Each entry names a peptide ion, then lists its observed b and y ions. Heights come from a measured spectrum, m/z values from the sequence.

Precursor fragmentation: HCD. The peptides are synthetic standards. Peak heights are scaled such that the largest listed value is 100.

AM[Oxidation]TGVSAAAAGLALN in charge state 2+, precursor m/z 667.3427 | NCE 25
(133.061 96) "y1"
(219.080 20) "b2"
(246.145 100) "y2"
(317.182 30) "y3"
(320.127 11) "b3"
(377.149 6) "b4"
(430.266 9) "y4"
(476.217 34) "b5"
(487.287 20) "y5"
(558.325 30) "y6"
(563.249 9) "b6"
(629.362 26) "y7"
(634.286 11) "b7"
(700.399 15) "y8"
(705.324 19) "b8"
(771.436 5) "y9"
(776.361 26) "b9"
(847.398 26) "b10"
(858.468 9) "y10"
(904.419 73) "b11"
(1017.503 42) "b12"
(1088.541 90) "b13"
(1201.625 11) "b14"

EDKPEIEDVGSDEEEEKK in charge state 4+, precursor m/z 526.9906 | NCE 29
(147.113 10) "y1"
(245.077 12) "b2"
(275.208 10) "y2"
(331.671 1) "y5++"
(373.172 1) "b3"
(383.847 3) "y10+++"
(396.193 2) "y6++"
(404.250 4) "y3"
(421.201 1) "b7++"
(422.189 1) "y11+++"
(453.706 8) "y7++"
(497.222 14) "y8++"
(502.898 1) "y13+++"
(525.733 100) "y9++"
(533.293 5) "y4"
(575.267 28) "y10++"
(578.263 1) "y15+++"
(599.267 6) "b5"
(600.275 2) "b11++"
(620.962 3) "y16+++"
(632.781 39) "y11++"
(662.336 6) "y5"
(697.302 21) "y12++"
(712.351 4) "b6"
(753.844 1) "y13++"
(791.378 5) "y6"
(841.394 1) "b7"
(866.892 2) "y15++"
(906.405 6) "y7"
(956.421 3) "b8"
(993.437 4) "y8"
(1050.459 14) "y9"
(1149.527 1) "y10"

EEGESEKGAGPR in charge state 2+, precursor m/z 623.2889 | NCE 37
(175.119 55) "y1"
(259.092 24) "b2"
(329.193 32) "y3"
(401.214 22) "y8++"
(457.252 100) "y5"
(494.246 29) "y10++"
(585.347 47) "y6"
(714.389 37) "y7"
(801.421 71) "y8"
(987.485 60) "y10"

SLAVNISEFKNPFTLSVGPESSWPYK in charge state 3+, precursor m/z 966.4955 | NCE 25
(147.113 3) "y1"
(201.123 13) "b2"
(272.160 30) "b3"
(297.158 1) "y4++"
(310.176 3) "y2"
(371.229 14) "b4"
(407.229 35) "y3"
(485.272 9) "b5"
(497.237 13) "y8++"
(525.748 5) "y9++"
(545.301 1) "b10++"
(575.282 4) "y10++"
(593.308 7) "y4"
(598.356 18) "b6"
(602.322 3) "b11++"
(618.798 1) "y11++"
(650.848 4) "b12++"
(675.340 2) "y12++"
(680.340 3) "y5"
(685.388 3) "b7"
(724.383 3) "b13++"
(725.864 1) "y13++"
(767.372 6) "y6"
(774.906 11) "b14++"
(814.430 5) "b8"
(831.448 4) "b15++"
(847.925 2) "y15++"
(874.965 5) "b16++"
(896.415 2) "y7"
(924.499 2) "b17++"
(953.009 2) "b18++"
(961.499 5) "b9"
(968.994 2) "y17++"
(993.468 47) "y8"
(1042.528 3) "y18++"
(1050.489 100) "y9"
(1089.594 3) "b10"
(1107.049 2) "y19++"
(1149.557 20) "y10"
(1150.565 23) "y20++"
(1203.637 11) "b11"
(1207.107 3) "y21++"
(1236.589 24) "y11"
(1264.129 8) "y22++"
(1313.663 2) "y23++"
(1349.182 1) "y24++"
(1349.674 13) "y12"
(1447.758 3) "b13"
(1450.721 7) "y13"
(1548.806 2) "b14"
(1661.890 1) "b15"
(1694.842 2) "y15"
(1905.012 1) "b18"

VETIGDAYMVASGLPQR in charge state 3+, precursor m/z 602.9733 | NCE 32
(175.119 41) "y1"
(200.619 5) "y3++"
(229.118 44) "b2"
(303.178 19) "y2"
(330.166 17) "b3"
(400.230 24) "y3"
(513.314 4) "y4"
(561.292 3) "y10++"
(570.336 5) "y5"
(615.298 4) "b6"
(657.368 22) "y6"
(686.336 5) "b7"
(728.405 100) "y7"
(827.473 50) "y8"
(849.399 8) "b8"
(958.514 35) "y9"
(1121.577 14) "y10"
(1192.614 5) "y11"
(1364.663 10) "y13"

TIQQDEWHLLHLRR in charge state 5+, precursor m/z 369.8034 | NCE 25
(175.119 18) "y1"
(215.139 27) "b2"
(222.656 3) "y3++"
(269.849 2) "y6+++"
(291.185 12) "y4++"
(315.535 43) "y7+++"
(331.220 2) "y2"
(343.198 11) "b3"
(347.727 32) "y5++"
(377.561 39) "y8+++"
(404.269 83) "y6++"
(420.576 8) "y9+++"
(444.304 4) "y3"
(458.918 26) "y10+++"
(471.256 2) "b4"
(472.799 100) "y7++"
(565.838 30) "y8++"
(581.363 2) "y4"
(630.360 2) "y9++"
(687.873 2) "y10++"
(694.447 1) "y5"
(807.531 1) "y6"

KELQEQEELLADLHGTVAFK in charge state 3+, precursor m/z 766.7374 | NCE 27
(147.113 50) "y1"
(258.145 12) "b2"
(294.181 40) "y2"
(365.218 27) "y3"
(371.229 18) "b3"
(380.211 52) "y7++"
(436.753 67) "y8++"
(443.219 10) "b7++"
(464.287 6) "y4"
(494.267 26) "y9++"
(499.287 9) "b4"
(507.741 30) "b8++"
(529.785 37) "y10++"
(564.283 30) "b9++"
(565.334 5) "y5"
(586.327 34) "y11++"
(620.825 23) "b10++"
(622.356 92) "y6"
(628.330 17) "b5"
(642.869 15) "y12++"
(656.343 9) "b11++"
(707.390 12) "y13++"
(713.857 21) "b12++"
(756.389 15) "b6"
(759.415 100) "y7"
(771.912 12) "y14++"
(835.941 15) "y15++"
(838.928 33) "b14++"
(867.439 11) "b15++"
(872.499 28) "y8"
(885.431 16) "b7"
(900.462 22) "y16++"
(917.963 15) "b16++"
(964.492 13) "y17++"
(967.497 21) "b17++"
(987.526 55) "y9"
(1003.015 48) "b18++"
(1014.474 55) "b8"
(1021.034 26) "y18++"
(1058.563 75) "y10"
(1076.550 30) "b19++"
(1085.555 30) "y19++"
(1127.558 62) "b9"
(1171.647 26) "y11"
(1240.642 18) "b10"
(1284.731 9) "y12"
(1311.679 6) "b11"
(1426.706 27) "b12"
(1539.790 13) "b13"

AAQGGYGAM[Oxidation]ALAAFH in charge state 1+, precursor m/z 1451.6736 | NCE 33
(143.081 4) "b2"
(156.077 100) "y1"
(271.140 10) "b3"
(303.145 68) "y2"
(328.162 6) "b4"
(374.182 45) "y3"
(385.183 13) "b5"
(445.219 61) "y4"
(548.246 25) "b6"
(558.303 38) "y5"
(605.268 20) "b7"
(629.341 40) "y6"
(676.305 32) "b8"
(776.376 8) "y7"
(823.340 21) "b9"
(847.413 6) "y8"
(894.377 22) "b10"
(904.435 11) "y9"
(1007.461 12) "b11"
(1067.498 8) "y10"
(1078.499 9) "b12"
(1149.536 6) "b13"
(1181.541 5) "y12"

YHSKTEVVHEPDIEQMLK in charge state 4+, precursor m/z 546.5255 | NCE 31
(147.113 54) "y1"
(260.197 20) "y2"
(301.130 91) "b2"
(361.186 8) "b9+++"
(388.162 6) "b3"
(391.237 22) "y3"
(404.200 19) "b10+++"
(423.211 6) "b7++"
(474.893 34) "b12+++"
(487.255 100) "y8++"
(516.257 5) "b4"
(519.296 40) "y4"
(541.275 58) "b9++"
(555.602 7) "b14+++"
(605.796 49) "b10++"
(628.324 23) "y16+++"
(648.339 58) "y5"
(669.840 8) "y11++"
(674.010 29) "y17+++"
(711.836 74) "b12++"
(719.374 9) "y12++"
(761.423 40) "y6"
(768.378 28) "b13++"
(832.899 26) "b14++"
(834.419 18) "y14++"
(876.450 35) "y7"
(896.929 19) "b15++"
(944.484 17) "b8"
(973.502 61) "y8"

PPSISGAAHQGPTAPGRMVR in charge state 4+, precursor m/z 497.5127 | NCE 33
(175.119 35) "y1"
(195.113 4) "b2"
(282.145 4) "b3"
(358.205 6) "y6++"
(409.711 10) "b9++"
(436.231 18) "y12+++"
(473.741 11) "b10++"
(492.774 22) "y9++"
(502.597 5) "y15+++"
(521.285 100) "y10++"
(531.607 22) "y16+++"
(539.282 4) "b6"
(569.302 14) "y17+++"
(585.314 80) "y11++"
(598.313 25) "y18+++"
(610.320 5) "b7"
(630.664 21) "y19+++"
(653.844 26) "y12++"
(681.357 37) "b8"
(689.362 26) "y13++"
(753.391 24) "y15++"
(796.907 64) "y16++"
(818.416 6) "b9"
(853.449 14) "y17++"
(896.965 24) "y18++"

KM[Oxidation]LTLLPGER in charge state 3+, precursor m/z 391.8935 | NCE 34
(175.119 23) "y1"
(181.095 1) "y3++"
(195.114 1) "b3++"
(229.622 43) "y4++"
(245.638 1) "b4++"
(276.138 3) "b2"
(286.164 1) "y5++"
(304.162 2) "y2"
(361.183 30) "y3"
(389.222 4) "b3"
(393.229 1) "y7++"
(458.236 100) "y4"
(490.269 8) "b4"
(571.320 2) "y5"
(603.353 19) "b5"
(716.438 1) "b6"

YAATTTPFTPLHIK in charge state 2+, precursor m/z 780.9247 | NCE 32
(147.113 4) "y1"
(235.108 40) "b2"
(260.197 5) "y2"
(306.145 16) "b3"
(397.256 13) "y3"
(407.193 8) "b4"
(476.784 8) "y8++"
(508.240 1) "b5"
(510.340 1) "y4"
(527.308 3) "y9++"
(607.393 36) "y5"
(609.288 1) "b6"
(708.440 10) "y6"
(855.509 6) "y7"
(952.561 100) "y8"
(1053.609 22) "y9"
(1154.657 22) "y10"
(1255.704 13) "y11"
(1301.652 1) "b12"
(1326.742 9) "y12"
(1397.779 1) "y13"

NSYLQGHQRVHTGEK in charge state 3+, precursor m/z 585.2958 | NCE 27
(147.113 3) "y1"
(202.082 16) "b2"
(333.177 1) "y3"
(365.146 15) "b3"
(413.730 1) "y7++"
(434.225 3) "y4"
(477.759 5) "y8++"
(478.230 3) "b4"
(546.289 5) "y9++"
(571.283 2) "y5"
(574.800 28) "y10++"
(638.829 45) "y11++"
(660.831 1) "b11++"
(670.352 1) "y6"
(695.371 74) "y12++"
(776.903 100) "y13++"
(804.387 8) "b14++"
(820.419 26) "y14++"
(954.512 1) "y8"

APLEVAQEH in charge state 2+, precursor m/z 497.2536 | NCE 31
(156.077 67) "y1"
(169.097 53) "b2"
(282.181 9) "b3"
(285.119 20) "y2"
(411.224 17) "b4"
(413.178 10) "y3"
(461.735 100) "y8++"
(484.215 47) "y4"
(510.292 13) "b5"
(583.283 50) "y5"
(709.388 5) "b7"
(712.326 68) "y6"
(825.410 71) "y7"
(838.430 5) "b8"
(922.463 6) "y8"